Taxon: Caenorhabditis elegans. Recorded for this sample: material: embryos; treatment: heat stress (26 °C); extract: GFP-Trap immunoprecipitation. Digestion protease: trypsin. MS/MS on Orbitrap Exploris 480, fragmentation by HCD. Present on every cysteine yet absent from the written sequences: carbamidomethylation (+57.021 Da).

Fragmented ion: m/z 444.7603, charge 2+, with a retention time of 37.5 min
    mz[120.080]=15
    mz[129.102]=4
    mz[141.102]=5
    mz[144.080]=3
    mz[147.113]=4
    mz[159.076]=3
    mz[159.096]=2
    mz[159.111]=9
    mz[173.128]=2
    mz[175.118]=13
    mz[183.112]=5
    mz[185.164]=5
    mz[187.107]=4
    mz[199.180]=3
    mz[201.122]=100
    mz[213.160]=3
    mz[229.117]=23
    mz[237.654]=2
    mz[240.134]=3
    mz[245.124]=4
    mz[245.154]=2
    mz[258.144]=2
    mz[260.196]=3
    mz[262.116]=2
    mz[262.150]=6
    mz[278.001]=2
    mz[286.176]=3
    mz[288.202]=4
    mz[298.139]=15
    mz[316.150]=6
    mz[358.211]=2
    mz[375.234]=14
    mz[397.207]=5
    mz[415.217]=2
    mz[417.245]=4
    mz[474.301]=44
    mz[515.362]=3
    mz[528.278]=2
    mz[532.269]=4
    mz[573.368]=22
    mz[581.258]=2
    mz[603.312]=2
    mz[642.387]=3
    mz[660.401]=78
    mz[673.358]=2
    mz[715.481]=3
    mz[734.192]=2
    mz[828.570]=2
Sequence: DLSVVLSR, probability 0.99
PTMs: none
Molecular formula: C38H69N11O13
Theoretical neutral mass: 887.5076 Da
Cleavages seen: 6 of 7
Order taken from the database: D1-L2
Fragment matches:
    mz[120.080]=15 <n/a>
    mz[129.102]=4 <n/a>
    mz[141.102]=5 <n/a>
    mz[144.080]=3 <n/a>
    mz[147.113]=4 <n/a>
    mz[159.076]=3 <n/a>
    mz[159.096]=2 <n/a>
    mz[159.111]=9 <int(SV-CO)>
    mz[173.128]=2 <n/a>
    mz[175.118]=13 <y1>
    mz[183.112]=5 <n/a>
    mz[185.164]=5 <int(VL-CO)>
    mz[187.107]=4 <int(SV)>
    mz[199.180]=3 <n/a>
    mz[201.122]=100 <a2>
    mz[213.160]=3 <int(VL)>
    mz[229.117]=23 <b2>
    mz[237.654]=2 <y4(2+)>
    mz[240.134]=3 <n/a>
    mz[245.124]=4 <y2-NH3>
    mz[245.154]=2 <n/a>
    mz[258.144]=2 <n/a>
    mz[260.196]=3 <n/a>
    mz[262.116]=2 <n/a>
    mz[262.150]=6 <y2>
    mz[278.001]=2 <n/a>
    mz[286.176]=3 <int(SVV)>
    mz[288.202]=4 <n/a>
    mz[298.139]=15 <b3-H2O>
    mz[316.150]=6 <b3>
    mz[358.211]=2 <y3-NH3>
    mz[375.234]=14 <y3>
    mz[397.207]=5 <b4-H2O>
    mz[415.217]=2 <b4>
    mz[417.245]=4 <n/a>
    mz[474.301]=44 <y4>
    mz[515.362]=3 <n/a>
    mz[528.278]=2 <n/a>
    mz[532.269]=4 <n/a>
    mz[573.368]=22 <y5>
    mz[581.258]=2 <n/a>
    mz[603.312]=2 <n/a>
    mz[642.387]=3 <y6-H2O>
    mz[660.401]=78 <y6>
    mz[673.358]=2 <n/a>
    mz[715.481]=3 <n/a>
    mz[734.192]=2 <n/a>
    mz[828.570]=2 <n/a>